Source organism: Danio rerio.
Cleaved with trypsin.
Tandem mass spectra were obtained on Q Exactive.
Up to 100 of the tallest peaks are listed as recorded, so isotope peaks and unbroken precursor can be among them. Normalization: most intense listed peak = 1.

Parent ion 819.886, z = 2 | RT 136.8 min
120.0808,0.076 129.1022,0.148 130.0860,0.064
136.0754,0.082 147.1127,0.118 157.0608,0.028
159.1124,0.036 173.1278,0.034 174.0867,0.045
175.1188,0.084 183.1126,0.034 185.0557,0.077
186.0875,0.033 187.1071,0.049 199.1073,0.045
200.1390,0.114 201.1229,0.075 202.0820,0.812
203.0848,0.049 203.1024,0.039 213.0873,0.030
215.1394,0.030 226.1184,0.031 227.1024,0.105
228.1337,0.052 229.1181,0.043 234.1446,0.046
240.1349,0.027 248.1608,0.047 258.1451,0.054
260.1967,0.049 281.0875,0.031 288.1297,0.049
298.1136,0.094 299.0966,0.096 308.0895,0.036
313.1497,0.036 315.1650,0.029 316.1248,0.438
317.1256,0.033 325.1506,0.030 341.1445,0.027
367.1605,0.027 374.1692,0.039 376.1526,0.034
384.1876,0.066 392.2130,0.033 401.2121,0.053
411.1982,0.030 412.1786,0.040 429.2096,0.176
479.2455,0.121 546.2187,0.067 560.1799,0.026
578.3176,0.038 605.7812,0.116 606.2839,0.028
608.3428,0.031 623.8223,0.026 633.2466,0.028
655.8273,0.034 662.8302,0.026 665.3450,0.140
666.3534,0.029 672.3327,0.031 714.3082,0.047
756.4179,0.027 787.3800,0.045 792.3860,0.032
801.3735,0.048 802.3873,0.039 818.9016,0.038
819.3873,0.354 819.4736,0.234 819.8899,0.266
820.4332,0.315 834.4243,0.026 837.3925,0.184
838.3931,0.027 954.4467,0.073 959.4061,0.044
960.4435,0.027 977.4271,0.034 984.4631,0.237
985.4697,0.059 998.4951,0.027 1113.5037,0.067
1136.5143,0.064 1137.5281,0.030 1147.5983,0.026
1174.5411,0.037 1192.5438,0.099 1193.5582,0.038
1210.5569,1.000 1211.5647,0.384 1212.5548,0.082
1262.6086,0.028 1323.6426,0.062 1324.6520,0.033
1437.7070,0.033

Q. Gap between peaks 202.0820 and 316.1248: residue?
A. Measured gap 114.0428 versus residue mass 114.0429: a match to asparagine (N).

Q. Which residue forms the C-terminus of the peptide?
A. Lysine, i.e. K.

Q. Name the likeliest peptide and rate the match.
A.
* NSNLPEFGDSVSSASK: secure

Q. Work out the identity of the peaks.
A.
147.11,y1
234.14,y2
392.21,y4
479.25,y5
578.32,y6
665.35,y7
837.39,y9
984.46,y10
1113.50,y11
1210.56,y12
605.78,y12(2+)
1323.64,y13
202.08,b2
316.12,b3
429.21,b4
129.10,y1-H2O
130.09,y1-NH3
1192.54,y12-H2O
185.06,b2-NH3
298.11,b3-H2O
299.10,b3-NH3
411.20,b4-H2O
412.18,b4-NH3
174.09,a2
288.13,a3
401.21,a4
159.11,int(SV-CO)
187.11,int(SV)
199.11,int(PE-CO)
200.14,int(NL-CO)
227.10,int(PE)
228.13,int(NL)
315.17,int(SNL)
374.17,int(PEF)
546.22,int(PEFGD)
633.25,int(PEFGDS)
120.08,imm. F
203.08,b2 13C
317.13,b3 13C
606.28,y12(2+) 13C
666.35,y7 13C
838.39,y9 13C
985.47,y10 13C
1211.56,y12 13C
1324.65,y13 13C